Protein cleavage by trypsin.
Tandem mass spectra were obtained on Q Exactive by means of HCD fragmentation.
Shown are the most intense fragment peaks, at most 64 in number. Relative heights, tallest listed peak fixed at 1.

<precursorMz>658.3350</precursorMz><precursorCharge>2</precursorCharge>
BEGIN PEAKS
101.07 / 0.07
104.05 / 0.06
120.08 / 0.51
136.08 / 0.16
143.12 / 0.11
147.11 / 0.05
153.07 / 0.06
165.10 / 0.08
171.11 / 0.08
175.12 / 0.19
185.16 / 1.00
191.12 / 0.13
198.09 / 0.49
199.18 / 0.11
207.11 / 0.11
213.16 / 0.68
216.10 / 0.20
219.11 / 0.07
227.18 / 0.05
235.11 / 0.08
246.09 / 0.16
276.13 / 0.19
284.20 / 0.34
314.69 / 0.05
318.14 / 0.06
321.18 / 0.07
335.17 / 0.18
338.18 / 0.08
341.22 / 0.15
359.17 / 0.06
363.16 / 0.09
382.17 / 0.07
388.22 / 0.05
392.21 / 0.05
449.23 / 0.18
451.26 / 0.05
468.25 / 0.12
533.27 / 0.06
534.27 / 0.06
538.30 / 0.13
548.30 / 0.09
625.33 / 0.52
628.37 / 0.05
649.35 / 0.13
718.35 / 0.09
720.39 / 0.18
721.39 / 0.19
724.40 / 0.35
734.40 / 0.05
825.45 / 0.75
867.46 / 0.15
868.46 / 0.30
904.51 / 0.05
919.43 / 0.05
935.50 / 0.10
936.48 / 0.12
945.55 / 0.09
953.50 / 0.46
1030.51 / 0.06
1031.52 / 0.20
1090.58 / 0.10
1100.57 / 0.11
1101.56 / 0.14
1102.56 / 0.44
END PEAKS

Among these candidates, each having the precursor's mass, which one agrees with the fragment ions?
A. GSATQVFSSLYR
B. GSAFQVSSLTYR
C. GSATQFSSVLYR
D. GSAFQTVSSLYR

Candidate D: GSAFQTVSSLYR. Matched fragment ions of the b and y series: 7 for A, 7 for B, 6 for C and 11 for D.

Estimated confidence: 0.99
Assigned peaks: y7 (825.45), y5 (625.33), imm(F) (120.08), b3-H2O (198.09), y8 (953.50), y6 (724.40), b3 (216.10), y1 (175.12), a4 (335.17), imm(Y) (136.08), y9 isotope (1101.56), y4 (538.30), y8-H2O^2 (468.25), y8-NH3 (936.48), y9 (1100.57), y8-H2O (935.50), b4 (363.16), y2 (338.18), imm(Q) (101.07), y3 (451.26)
Likely interfering peptide: VIAYFATVGASSK (2+), giving y1 (147.11), b2 (213.16), b3 (284.20), y4 (392.21), y5 (449.23), y6 (548.30), y7 (649.35), y8 (720.39), y9 (867.46)